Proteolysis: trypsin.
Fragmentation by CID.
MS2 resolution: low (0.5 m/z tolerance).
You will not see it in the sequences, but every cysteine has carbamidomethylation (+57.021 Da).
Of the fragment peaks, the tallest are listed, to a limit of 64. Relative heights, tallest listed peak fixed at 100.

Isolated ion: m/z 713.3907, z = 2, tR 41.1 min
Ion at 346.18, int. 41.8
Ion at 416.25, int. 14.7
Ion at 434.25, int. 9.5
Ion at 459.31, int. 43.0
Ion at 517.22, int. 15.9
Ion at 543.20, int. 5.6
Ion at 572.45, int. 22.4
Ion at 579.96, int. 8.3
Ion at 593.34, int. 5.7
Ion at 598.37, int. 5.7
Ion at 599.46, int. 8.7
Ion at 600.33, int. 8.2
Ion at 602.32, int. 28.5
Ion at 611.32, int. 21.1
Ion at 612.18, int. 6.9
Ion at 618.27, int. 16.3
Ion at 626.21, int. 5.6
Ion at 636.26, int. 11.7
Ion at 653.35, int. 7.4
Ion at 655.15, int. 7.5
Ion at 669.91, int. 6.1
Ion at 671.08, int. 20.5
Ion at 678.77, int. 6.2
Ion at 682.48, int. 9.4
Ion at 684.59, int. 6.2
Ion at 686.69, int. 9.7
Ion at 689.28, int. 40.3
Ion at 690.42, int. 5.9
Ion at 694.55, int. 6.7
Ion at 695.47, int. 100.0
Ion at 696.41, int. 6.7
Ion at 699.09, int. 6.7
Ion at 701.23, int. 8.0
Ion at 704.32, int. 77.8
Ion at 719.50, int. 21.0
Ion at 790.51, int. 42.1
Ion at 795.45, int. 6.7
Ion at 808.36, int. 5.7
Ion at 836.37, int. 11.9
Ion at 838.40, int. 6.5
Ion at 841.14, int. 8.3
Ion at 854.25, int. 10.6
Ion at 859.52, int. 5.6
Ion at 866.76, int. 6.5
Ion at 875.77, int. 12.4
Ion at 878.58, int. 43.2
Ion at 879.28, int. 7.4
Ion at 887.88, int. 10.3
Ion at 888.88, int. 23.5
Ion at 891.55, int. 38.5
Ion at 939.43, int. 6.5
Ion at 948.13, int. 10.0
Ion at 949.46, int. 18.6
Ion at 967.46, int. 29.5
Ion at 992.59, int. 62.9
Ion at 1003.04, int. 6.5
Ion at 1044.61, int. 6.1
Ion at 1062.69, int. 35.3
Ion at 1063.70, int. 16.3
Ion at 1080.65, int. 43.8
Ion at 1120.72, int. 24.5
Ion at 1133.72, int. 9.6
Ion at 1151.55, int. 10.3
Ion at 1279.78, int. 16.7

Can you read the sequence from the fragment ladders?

The precursor is at m/z 713.3907, its charge is 2+, and its neutral mass is 1424.767 Da.

Start at 19.018 (water plus a proton) and follow the y series from the C-terminus:
y 346.18: +327.16 = residues not identified by this step
y 459.31: +113.13 = L/I
y 572.45: +113.14 = L/I
y 719.50: +147.05 = F
y 790.51: +71.01 = A
y 891.55: +101.04 = T
y 992.59: +101.04 = T
y 1063.70: +71.11 = A
y 1120.72: +57.02 = G
Whole peptide (MH+) minus the last y ion: 305.05 = residues not identified by this step

b fragments, read from the N-terminus, starting with one proton (1.007):
b 434.25: +433.24 = residues not identified by this step
b 636.26: +202.01 = possibly A + M, or D + S, or T + T
b 967.46: +331.20 = residues not identified by this step
b 1080.65: +113.19 = L/I
b 1151.55: +70.90 = A
b 1279.78: +128.23 = K/Q
Gap between the last b ion and the whole peptide (MH+, less water): 127.98 = K/Q

Sequence with mass gaps: <305.05>GATTAFLLA(K/Q)(K/Q). L = Leu or Ile.

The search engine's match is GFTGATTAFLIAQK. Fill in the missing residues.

The gap of 305.05 is GFT, calculated 305.138.
The peptide's calculated mass is 1424.766 Da.

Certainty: very strong
Fragment assignments:
346.18	y3
416.25	b5-H2O
434.25	b5
459.31	y4
517.22	b6-H2O
572.45	y5
611.32	y12++
618.27	b7-H2O
636.26	b7
689.28	b8-H2O
690.42	b8-H2O isotope
704.32	p-H2O++
719.50	y6
790.51	y7
836.37	b9-H2O
891.55	y8
949.46	b10-H2O
967.46	b10
992.59	y9
1062.69	b11-H2O
1063.70	y10
1080.65	b11
1120.72	y11
1133.72	b12-H2O
1151.55	b12
1279.78	b13